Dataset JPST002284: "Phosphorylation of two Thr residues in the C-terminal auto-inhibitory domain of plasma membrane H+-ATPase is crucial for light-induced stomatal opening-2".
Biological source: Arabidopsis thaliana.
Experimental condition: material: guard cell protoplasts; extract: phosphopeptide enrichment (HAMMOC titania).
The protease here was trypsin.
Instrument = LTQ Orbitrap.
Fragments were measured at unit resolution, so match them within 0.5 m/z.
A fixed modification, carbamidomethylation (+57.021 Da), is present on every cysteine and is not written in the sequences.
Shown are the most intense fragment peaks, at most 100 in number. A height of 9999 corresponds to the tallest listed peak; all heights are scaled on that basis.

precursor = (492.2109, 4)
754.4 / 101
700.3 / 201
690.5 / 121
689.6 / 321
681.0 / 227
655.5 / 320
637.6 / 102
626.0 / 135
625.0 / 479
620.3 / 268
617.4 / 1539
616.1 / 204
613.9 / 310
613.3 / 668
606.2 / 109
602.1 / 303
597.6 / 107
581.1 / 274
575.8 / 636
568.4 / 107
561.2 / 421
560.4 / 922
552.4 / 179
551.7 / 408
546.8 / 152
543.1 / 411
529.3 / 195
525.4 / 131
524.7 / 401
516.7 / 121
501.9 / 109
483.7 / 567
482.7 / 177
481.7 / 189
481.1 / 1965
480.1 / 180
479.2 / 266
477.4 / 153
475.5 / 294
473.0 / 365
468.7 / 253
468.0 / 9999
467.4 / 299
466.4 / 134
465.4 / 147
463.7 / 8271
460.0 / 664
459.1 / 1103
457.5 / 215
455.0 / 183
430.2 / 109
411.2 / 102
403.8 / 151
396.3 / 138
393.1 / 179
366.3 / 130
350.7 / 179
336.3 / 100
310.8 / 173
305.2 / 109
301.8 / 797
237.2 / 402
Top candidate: KISAEKDFEAEEES(+79.97)HH
Probability correct: 99%
Not ruled out: none
Modified residues: phosphorylation on S14; Elemental formula: C80H121N22O34P; Error: -0.4 ppm; Matched intensity: 32%; Cleavages seen: 3 of 15
Ions assigned: 468.0 [p-H3PO4^4]; 560.4 [b_10^2]; 620.3 [y_5-H3PO4]; 625.0 [b_11^2]; 689.6 [b_12^2]